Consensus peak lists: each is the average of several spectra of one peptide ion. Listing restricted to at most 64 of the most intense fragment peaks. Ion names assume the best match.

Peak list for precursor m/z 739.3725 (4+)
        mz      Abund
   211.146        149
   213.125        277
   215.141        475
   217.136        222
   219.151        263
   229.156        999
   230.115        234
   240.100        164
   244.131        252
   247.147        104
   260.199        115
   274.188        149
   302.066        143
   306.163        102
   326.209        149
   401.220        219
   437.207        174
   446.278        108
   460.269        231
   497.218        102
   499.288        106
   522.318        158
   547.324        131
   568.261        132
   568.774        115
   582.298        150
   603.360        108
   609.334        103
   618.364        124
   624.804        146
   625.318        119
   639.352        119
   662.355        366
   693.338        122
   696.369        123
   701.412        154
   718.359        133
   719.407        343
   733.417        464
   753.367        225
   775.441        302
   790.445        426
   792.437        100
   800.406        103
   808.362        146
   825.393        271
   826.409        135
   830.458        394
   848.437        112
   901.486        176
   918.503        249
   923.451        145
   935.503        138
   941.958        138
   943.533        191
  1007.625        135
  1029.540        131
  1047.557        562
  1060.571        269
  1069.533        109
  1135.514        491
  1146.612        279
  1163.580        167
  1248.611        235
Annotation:
m/z 522.318: y4
m/z 733.417: y6
m/z 848.437: y7
m/z 1135.514: y10
m/z 568.261: y10^2
m/z 1248.611: y11
m/z 624.804: y11^2
m/z 753.367: y13^2
m/z 499.288: b5
m/z 662.355: b6
m/z 775.441: b7
m/z 1060.571: b10
m/z 901.486: b16-H2O^2
Putative peptide: KADALYILGDLFEAWIGDDDPNPLHR
Match confidence: 90%
Next best: none in contention
PTMs: none
Calculated monoisotopic mass: 2953.4610 Da
Cleavages seen: 10 of 25
Protein match: UDP-2,3-diacylglucosamine hydrolase (lpxH, P43341)
Residues: 32-57
Organism: Escherichia coli

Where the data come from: The material is from Escherichia coli. The data were collected using HCD fragmentation.